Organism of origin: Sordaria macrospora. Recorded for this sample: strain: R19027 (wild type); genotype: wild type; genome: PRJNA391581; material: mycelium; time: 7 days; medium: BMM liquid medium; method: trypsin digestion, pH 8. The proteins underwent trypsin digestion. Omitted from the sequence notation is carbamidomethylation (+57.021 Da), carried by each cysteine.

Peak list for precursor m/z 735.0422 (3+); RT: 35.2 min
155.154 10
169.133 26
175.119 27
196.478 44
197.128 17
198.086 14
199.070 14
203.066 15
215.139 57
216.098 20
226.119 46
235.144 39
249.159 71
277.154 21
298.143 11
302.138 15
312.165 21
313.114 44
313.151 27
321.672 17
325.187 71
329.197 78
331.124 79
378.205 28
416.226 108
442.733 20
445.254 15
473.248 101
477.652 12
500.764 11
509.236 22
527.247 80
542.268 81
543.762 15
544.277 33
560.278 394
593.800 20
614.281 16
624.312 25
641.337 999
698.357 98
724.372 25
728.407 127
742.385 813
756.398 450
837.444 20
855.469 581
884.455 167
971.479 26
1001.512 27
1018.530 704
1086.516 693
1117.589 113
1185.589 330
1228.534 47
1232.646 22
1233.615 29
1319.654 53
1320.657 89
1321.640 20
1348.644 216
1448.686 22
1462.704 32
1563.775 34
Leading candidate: RSTGASPVQSDVYITPQSPGR [0.99]
Calculated monoisotopic mass: 2202.1029 Da
Intensity explained: 93%
Backbone bonds with an ion: 14 of 20
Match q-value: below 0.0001
Species: Sordaria macrospora
Precursor neutral mass: 2202.105 Da
Residues the ladder does not order: R1-A5, P7-V8, P19-G20
Ions assigned:
155.154 10 ?
169.133 26 internal-PV-CO
175.119 27 y1
196.478 44 ?
197.128 17 internal-PV
198.086 14 internal-QS-H2O
199.070 14 ?
203.066 15 internal-SD
215.139 57 internal-IT
216.098 20 internal-QS
226.119 46 internal-PQ
235.144 39 ?
249.159 71 internal-YI-CO
277.154 21 internal-YI
298.143 11 ?
302.138 15 ?
312.165 21 y3-NH3
313.114 44 internal-QSD-H2O
313.151 27 internal-PQS
321.672 17 ?
325.187 71 internal-PVQ
329.197 78 y3
331.124 79 internal-QSD
378.205 28 internal-YIT
416.226 108 y4
442.733 20 b9^2+
445.254 15 a5
473.248 101 b5
477.652 12 ?
500.764 11 y9-H2O^2+
509.236 22 ?
527.247 80 y5-NH3
542.268 81 b6-H2O
543.762 15 b11^2+
544.277 33 y5
560.278 394 b6
593.800 20 ?
614.281 16 ?
624.312 25 y6-NH3
641.337 999 y6
698.357 98 ?
724.372 25 y13^2+
728.407 127 a8
742.385 813 y7
756.398 450 b8
837.444 20 y8-H2O
855.469 581 y8
884.455 167 b9
971.479 26 b10
1001.512 27 y9-NH3
1018.530 704 y9
1086.516 693 b11
1117.589 113 y10
1185.589 330 b12
1228.534 47 ?
1232.646 22 y11
1233.615 29 ?
1319.654 53 y12
1320.657 89 a13
1321.640 20 ?
1348.644 216 b13
1448.686 22 ?
1462.704 32 ?
1563.775 34 ?